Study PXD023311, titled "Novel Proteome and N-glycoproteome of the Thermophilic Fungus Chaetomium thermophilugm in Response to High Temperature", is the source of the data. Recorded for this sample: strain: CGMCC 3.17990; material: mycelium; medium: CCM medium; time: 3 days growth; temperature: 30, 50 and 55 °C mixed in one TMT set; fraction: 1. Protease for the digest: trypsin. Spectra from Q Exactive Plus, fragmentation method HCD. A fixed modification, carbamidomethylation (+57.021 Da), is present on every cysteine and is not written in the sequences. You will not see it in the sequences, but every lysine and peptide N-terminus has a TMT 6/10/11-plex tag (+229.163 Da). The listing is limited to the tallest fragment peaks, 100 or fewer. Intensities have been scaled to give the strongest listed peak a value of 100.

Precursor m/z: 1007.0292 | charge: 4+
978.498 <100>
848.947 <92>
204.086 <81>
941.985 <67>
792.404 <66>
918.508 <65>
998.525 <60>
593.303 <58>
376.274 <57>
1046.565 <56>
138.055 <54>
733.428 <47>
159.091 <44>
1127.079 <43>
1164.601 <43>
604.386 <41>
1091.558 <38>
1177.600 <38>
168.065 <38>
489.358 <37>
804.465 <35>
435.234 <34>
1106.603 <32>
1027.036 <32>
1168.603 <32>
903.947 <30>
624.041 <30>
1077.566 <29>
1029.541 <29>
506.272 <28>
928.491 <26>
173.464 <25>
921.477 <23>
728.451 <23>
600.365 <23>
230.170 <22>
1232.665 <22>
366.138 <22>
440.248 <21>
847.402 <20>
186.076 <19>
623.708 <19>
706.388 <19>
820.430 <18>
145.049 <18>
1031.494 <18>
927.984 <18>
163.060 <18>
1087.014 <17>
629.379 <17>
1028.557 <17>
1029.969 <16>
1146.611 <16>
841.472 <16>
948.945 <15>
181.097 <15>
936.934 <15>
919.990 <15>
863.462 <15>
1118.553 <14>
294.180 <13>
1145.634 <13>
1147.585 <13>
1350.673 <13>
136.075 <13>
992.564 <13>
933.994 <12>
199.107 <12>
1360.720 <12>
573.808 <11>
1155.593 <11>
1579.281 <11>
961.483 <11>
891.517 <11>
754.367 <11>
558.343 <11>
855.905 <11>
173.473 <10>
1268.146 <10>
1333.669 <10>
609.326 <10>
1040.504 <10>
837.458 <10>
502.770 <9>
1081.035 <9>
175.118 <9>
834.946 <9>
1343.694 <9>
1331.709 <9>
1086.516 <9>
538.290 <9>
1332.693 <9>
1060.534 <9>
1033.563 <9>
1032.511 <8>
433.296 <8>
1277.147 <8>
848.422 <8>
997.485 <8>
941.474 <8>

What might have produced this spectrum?
TNIAVYTNPQHDLWIGEATPTLQSVQNAEDLK (99%)

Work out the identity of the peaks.
mz,ion
376.27,y1 +K
489.36,y2 +L
604.39,y3 +D
733.43,y4 +E
804.47,y5 +A
918.51,y6 +N
1046.57,y7 +Q
1145.63,y8 +V
1232.67,y9 +S
1360.72,y10 +Q
558.34,b3 +TNI
629.38,b4 +A
728.45,b5 +V
891.52,b6 +Y
992.56,b7 +T
1106.60,b8 +N
1331.71,b10 +PQ
792.40,b12++ +HD
848.95,b13++ +L
941.99,b14++ +W
998.53,b15++ +I
1027.04,b16++ +G
1091.56,b17++ +E
1127.08,b18++ +A
1177.60,b19++ +T
294.18,y3-NH3++
1028.56,y7-H2O
1029.54,y7-NH3
1343.69,y10-NH3
1118.55,b18-NH3++
1168.60,b19-H2O++
1268.15,b21-NH3++
181.10,int(TP-H2O)
199.11,int(TP)
440.25,int(PTLQ)
136.08,imm(Y)
159.09,imm(W)
230.17,cleaved tag

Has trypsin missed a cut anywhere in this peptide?
The peptide contains none.

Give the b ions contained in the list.
b3, b4, b5, b6, b7, b8, b10, b12, b13, b14, b15, b16, b17, b18 and b19.

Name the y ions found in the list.
y1, y2, y3, y4, y5, y6, y7, y8, y9 and y10.